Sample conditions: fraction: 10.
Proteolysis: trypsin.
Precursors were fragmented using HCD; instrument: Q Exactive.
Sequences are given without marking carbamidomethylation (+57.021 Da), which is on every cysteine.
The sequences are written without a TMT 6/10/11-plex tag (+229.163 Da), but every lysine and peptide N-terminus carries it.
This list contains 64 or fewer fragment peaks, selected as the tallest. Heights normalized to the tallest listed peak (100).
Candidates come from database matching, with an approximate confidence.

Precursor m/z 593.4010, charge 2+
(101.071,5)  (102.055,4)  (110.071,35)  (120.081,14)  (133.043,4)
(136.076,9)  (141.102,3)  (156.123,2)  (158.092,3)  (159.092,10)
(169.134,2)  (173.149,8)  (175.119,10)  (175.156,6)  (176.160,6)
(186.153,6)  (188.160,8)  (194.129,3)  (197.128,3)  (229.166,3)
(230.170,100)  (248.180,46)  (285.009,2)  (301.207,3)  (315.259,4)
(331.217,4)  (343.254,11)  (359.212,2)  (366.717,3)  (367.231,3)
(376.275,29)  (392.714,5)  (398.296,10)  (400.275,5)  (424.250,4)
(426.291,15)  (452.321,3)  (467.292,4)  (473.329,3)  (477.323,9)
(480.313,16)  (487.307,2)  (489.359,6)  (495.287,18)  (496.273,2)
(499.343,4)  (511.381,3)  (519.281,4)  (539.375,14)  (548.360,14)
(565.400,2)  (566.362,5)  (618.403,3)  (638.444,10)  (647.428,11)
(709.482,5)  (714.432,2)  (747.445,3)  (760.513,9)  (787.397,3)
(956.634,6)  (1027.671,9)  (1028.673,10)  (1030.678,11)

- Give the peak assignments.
  376.275 is y1 +K | 477.323 is y2 +T | 548.360 is y3 +A | 647.428 is y4 +V | 760.513 is y5 +L | 426.291 is b2 +PV | 539.375 is b3 +L | 638.444 is b4 +V | 709.482 is b5 +A | 398.296 is a2 | 511.381 is a3 | 230.170 is cleaved tag

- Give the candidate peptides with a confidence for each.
  PVLVATK
ID confidence: confident

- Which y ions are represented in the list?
  y1, y2, y3, y4 and y5.